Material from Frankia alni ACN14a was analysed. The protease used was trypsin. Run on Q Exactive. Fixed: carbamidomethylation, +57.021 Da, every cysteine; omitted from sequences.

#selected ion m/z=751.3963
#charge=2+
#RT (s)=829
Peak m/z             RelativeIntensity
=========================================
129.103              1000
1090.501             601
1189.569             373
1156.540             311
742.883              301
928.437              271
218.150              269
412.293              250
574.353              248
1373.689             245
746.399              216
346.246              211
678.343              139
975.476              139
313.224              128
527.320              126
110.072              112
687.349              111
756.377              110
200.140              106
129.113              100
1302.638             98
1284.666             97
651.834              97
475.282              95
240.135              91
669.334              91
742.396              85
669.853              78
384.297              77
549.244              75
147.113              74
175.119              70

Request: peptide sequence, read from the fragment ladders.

The precursor ion (m/z 751.3963, charge 2+) has a neutral mass of 1500.778 Da.

From the C-terminus, the y series, with water plus one proton (19.018) as its origin:
y1 147.113: +128.095 = K
y2 218.150: +71.037 = A
y3 346.246: +128.096 = K
y4 475.282: +129.036 = E
y5 574.353: +99.071 = V
y7 746.399: +172.046 = possibly D + G (order not shown)
y9 975.476: +229.077 = possibly D + N (order not shown)
y10 1090.501: +115.025 = D
y11 1189.569: +99.068 = V
y12 1302.638: +113.069 = L/I
y13 1373.689: +71.051 = A
Taking the last y ion from MH+ leaves 128.10 = K

b series, read from the N-terminus, beginning at a proton (1.007):
b2 200.140: +199.133 = possibly A + K (order not shown)
b3 313.224: +113.084 = L/I
b4 412.293: +99.069 = V
b5 527.320: +115.027 = D
b7 756.377: +229.057 = possibly D + N (order not shown)
b9 928.437: +172.060 = possibly D + G (order not shown)
b11 1156.540: +228.103 = possibly D + L/I, or E + V, or M + P, or N + N (order not shown)
Going from the last b ion to the whole peptide (MH+ minus water): 327.23 = a gap of unknown composition

Putting the steps together: KALVD<gap 229.057><gap 172.060>VEKAK. This is not a full sequence. Read L as L or I.

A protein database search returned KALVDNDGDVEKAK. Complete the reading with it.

The gap of 229.057 is ND, calculated 229.070.
The gap of 172.060 is GD, calculated 172.048.
Calculated mass 1500.778 Da; observed 1500.778 Da.

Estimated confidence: near certain, 99%
Assigned peaks:
mz,ion
147.11,y1 +K
218.15,y2 +A
346.25,y3 +K
475.28,y4 +E
574.35,y5 +V
746.40,y7 +GD
975.48,y9 +ND
1090.50,y10 +D
1189.57,y11 +V
1302.64,y12 +L
651.83,y12++
1373.69,y13 +A
687.35,y13++
200.14,b2 +KA
313.22,b3 +L
412.29,b4 +V
527.32,b5 +D
756.38,b7 +ND
928.44,b9 +GD
1156.54,b11 +VE
678.34,b13++ +KA
129.10,y1-H2O
669.33,b13-H2O++
384.30,a4
742.40,p-H2O++
742.88,p-NH3++